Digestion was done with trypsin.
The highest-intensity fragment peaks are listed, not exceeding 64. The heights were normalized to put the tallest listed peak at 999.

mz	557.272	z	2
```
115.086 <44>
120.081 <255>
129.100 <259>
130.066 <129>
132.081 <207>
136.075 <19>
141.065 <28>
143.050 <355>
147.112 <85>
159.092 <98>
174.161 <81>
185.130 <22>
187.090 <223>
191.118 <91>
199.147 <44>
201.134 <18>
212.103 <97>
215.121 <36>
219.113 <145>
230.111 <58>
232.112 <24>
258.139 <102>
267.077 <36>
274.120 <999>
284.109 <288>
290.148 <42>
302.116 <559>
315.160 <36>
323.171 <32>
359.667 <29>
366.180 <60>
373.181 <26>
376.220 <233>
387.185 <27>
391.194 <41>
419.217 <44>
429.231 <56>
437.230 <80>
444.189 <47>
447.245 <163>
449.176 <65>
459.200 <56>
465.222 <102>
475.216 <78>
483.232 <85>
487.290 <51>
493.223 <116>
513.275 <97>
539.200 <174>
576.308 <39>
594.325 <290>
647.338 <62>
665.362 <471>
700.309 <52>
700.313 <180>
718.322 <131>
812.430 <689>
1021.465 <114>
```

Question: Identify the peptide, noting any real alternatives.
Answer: DWFAFATQK
Certainty: 99%
Other candidates: none in contention

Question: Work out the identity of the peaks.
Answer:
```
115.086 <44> ?
120.081 <255> immonium F
129.100 <259> ?
130.066 <129> ?
132.081 <207> ?
136.075 <19> ?
141.065 <28> ?
143.050 <355> ?
147.112 <85> y1+
159.092 <98> immonium W
174.161 <81> ?
185.130 <22> ?
187.090 <223> ?
191.118 <91> int FA-CO
199.147 <44> ?
201.134 <18> ?
212.103 <97> int TQ-H2O
215.121 <36> ?
219.113 <145> int FA
230.111 <58> int TQ
232.112 <24> ?
258.139 <102> ?
267.077 <36> ?
274.120 <999> a2+
284.109 <288> ?
290.148 <42> int AFA
302.116 <559> b2+
315.160 <36> ?
323.171 <32> ?
359.667 <29> ?
366.180 <60> int FAF
373.181 <26> ?
376.220 <233> y3+
387.185 <27> ?
391.194 <41> int AFAT
419.217 <44> ?
429.231 <56> ?
437.230 <80> ?
444.189 <47> ?
447.245 <163> ?
449.176 <65> b3+
459.200 <56> ?
465.222 <102> ?
475.216 <78> ?
483.232 <85> ?
487.290 <51> ?
493.223 <116> ?
513.275 <97> ?
539.200 <174> ?
576.308 <39> y5-H2O+
594.325 <290> y5+
647.338 <62> ?
665.362 <471> y6+
700.309 <52> ?
700.313 <180> ?
718.322 <131> ?
812.430 <689> y7+
1021.465 <114> ?
```

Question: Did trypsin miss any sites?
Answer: No site was missed.